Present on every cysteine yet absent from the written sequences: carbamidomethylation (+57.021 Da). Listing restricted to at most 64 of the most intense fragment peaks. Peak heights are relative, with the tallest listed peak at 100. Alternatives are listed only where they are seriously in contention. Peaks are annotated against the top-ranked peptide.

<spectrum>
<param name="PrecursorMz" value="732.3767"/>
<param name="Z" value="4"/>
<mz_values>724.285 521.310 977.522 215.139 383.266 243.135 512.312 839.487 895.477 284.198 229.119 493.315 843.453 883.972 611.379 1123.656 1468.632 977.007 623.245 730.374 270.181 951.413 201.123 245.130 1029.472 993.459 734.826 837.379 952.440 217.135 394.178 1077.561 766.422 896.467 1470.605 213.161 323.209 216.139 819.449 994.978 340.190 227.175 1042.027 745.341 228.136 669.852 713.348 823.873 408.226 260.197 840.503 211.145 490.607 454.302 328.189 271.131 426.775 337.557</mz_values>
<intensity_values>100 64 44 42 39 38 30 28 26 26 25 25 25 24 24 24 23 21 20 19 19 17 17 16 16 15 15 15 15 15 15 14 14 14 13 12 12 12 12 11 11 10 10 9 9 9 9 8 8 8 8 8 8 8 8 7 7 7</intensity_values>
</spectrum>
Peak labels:
y3+ +SCK 394.18
y5+ +ND 623.25
y6+ +T 724.29
y7+ +L 837.38
y8+ +N 951.41
y13+ 1468.63
y13++ 734.83
y19++ 994.98
b3+ +AVI 284.20
b4+ +V 383.27
b5+ +E 512.31
b6+ +V 611.38
b8+ +LD 839.49
VGL internal 270.18
VEV internal 328.19
PGPVG internal 408.23
PGPVGL internal 521.31
Peptide call: AVIVEVLDVPGPVGLPFSGENLTNDSCK (highly likely, 90%)
Modified residues: only the fixed ones
Formula: C129H208N32O43S
Error: -0.6 ppm
Share of listed intensity explained: 42%
Cleavages seen: 12 of 27
From protein: Titin isoform X1 (ttn.2, A0AC58GHF7)
Residues: 15303-15330
Observed mass: 2925.478 Da

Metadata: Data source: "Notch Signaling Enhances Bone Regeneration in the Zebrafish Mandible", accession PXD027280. The material is from Danio rerio. Homogenized mandible tissue protein (200 µg) digested by FASP with LysC and trypsin, C18 desalted; nanoUPLC 180 min reversed-phase gradient on Q Exactive HF, positive ESI, Top15 data-dependent HCD. Enzyme: trypsin. The mass spectrometer was Q Exactive HF. Fragment m/z values are singly charged equivalents where a charge could be assigned, and as recorded otherwise.